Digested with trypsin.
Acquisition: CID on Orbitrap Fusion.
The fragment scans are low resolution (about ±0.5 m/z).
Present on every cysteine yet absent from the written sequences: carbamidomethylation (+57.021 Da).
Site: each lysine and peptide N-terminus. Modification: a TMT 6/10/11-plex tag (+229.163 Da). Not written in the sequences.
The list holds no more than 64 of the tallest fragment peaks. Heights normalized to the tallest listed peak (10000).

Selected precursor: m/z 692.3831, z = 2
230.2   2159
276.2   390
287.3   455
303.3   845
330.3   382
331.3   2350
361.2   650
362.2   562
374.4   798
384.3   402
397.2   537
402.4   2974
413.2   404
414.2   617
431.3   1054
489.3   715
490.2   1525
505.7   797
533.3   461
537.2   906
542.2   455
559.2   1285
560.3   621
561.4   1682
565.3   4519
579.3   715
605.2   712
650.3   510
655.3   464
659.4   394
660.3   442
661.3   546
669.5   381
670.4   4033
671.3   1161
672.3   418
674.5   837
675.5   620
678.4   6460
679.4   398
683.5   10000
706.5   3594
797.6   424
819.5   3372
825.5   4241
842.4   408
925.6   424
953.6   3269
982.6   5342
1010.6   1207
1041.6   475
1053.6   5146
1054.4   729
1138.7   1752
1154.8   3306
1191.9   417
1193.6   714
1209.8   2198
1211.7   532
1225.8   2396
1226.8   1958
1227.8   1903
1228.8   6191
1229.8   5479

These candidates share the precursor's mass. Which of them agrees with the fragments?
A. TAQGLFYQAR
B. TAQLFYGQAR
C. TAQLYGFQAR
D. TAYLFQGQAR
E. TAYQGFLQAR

TAYLFQGQAR, listed as D.

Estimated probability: 0.99
Ions assigned:
m/z 683.5: parent-H2O++
m/z 678.4: b4
m/z 982.6: y8
m/z 1053.6: y9
m/z 565.3: b3
m/z 825.5: b5
m/z 706.5: y6
m/z 819.5: y7
m/z 953.6: b6
m/z 402.4: b2
m/z 331.3: b1
m/z 1209.8: b9
m/z 1138.7: b8
m/z 559.2: y5
m/z 1010.6: b7
m/z 431.3: y4
m/z 303.3: a1
m/z 1054.4: y9 iso1
m/z 560.3: y5 iso1
m/z 542.2: y5-NH3
m/z 797.6: a5
m/z 925.6: a6
m/z 413.2: y4-H2O
m/z 384.3: b2-H2O
m/z 679.4: b4 iso1